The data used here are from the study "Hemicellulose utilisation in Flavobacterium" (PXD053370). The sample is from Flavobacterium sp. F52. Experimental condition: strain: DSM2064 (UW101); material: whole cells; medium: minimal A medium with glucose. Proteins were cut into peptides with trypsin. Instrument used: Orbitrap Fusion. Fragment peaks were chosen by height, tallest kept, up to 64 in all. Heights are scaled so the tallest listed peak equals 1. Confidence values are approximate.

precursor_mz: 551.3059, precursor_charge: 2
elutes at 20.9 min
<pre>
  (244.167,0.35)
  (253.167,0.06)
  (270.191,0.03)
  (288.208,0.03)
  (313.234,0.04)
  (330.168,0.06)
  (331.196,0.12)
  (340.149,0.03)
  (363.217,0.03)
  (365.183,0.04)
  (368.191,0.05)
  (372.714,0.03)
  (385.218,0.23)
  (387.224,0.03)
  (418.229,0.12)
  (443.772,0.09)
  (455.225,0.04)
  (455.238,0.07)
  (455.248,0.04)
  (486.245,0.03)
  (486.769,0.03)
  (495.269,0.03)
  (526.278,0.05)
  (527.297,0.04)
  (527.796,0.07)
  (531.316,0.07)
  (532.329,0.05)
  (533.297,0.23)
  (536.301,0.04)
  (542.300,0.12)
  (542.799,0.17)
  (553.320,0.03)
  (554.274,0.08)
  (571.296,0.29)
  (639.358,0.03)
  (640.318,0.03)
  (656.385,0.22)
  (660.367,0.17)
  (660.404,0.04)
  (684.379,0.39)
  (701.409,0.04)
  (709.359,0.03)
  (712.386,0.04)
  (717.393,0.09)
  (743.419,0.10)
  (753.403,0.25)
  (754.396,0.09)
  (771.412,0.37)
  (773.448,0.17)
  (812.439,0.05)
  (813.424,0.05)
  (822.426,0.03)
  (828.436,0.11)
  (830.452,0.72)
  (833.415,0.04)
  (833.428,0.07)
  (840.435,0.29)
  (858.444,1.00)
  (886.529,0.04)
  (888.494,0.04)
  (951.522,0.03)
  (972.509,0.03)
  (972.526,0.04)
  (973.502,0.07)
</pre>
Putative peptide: LRDWISSPK
Confidence: 99%
Theoretical neutral mass: 1100.5978 Da
Precursor mass error: -0.5 ppm
Bonds covered: 6 of 8
Residues the ladder does not order: L1-R2, P8-K9
Peak identities:
244.167,y2
331.196,y3
418.229,y4
531.316,y5
717.393,y6
270.191,b2
385.218,b3
571.296,b4
684.379,b5
771.412,b6
858.444,b7
486.245,y8-17^2+
253.167,b2-17
368.191,b3-17
554.274,b4-17
753.403,b6-18
840.435,b7-18
656.385,a5
743.419,a6
830.452,a7
542.300,parent-18^2+